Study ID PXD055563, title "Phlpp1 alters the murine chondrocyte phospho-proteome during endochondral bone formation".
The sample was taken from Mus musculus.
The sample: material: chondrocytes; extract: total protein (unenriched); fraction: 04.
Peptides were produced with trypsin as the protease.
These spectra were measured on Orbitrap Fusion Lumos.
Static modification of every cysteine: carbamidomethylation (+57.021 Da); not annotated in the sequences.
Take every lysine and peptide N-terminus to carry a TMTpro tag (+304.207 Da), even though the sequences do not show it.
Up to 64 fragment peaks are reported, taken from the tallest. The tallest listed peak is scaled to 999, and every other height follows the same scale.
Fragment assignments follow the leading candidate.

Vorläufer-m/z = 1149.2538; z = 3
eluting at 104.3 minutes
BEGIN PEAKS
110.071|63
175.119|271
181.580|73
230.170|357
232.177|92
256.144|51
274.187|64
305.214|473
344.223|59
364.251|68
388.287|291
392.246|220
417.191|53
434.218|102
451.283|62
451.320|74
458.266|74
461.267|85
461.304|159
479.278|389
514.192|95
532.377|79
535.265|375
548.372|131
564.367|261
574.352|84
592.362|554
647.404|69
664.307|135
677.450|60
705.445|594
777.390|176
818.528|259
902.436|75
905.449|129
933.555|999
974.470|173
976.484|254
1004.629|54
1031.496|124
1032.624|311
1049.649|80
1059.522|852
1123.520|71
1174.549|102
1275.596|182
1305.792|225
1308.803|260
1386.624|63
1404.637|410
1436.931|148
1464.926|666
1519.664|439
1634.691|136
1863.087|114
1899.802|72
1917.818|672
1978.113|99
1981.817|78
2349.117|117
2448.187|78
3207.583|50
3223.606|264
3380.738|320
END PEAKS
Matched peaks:
933.56  b6
1059.52  y9-CH4SO
1917.82  y16-CH4SO
1464.93  b8
705.45  b4
592.36  b3
305.21  cleaved tag
1519.66  y13-CH4SO
1404.64  y12-CH4SO
479.28  b2
535.27  y4
1032.62  b7
175.12  y1
564.37  a3
818.53  b5
976.48  y8
392.25  b1
1275.60  y11-CH4SO
777.39  y6
1436.93  a8
1634.69  y14-CH4SO
664.31  y5
905.45  y7
1863.09  b11
434.22  y3
1174.55  y10-CH4SO
1978.11  b12
514.19  int. PWDD
461.27  b2-H2O
574.35  b3-H2O
532.38  int. VK
1981.82  y16
1123.52  y9
647.40  int. DVK
364.25  a1
274.19  y2
451.28  a2
677.45  a4
1004.63  a7
417.19  y3-NH3
Sequence: SSILLDVKPWDDETDM[+15.9949]AQLETCVR - 99%
Molecular formula: C136[13C]14H243N33[15N]4O50S2 | Precursor error: -0.2 ppm | Explained intensity: 75% | Backbone bonds with an ion: 19 of 23 | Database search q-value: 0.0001 | Taxon: Mus musculus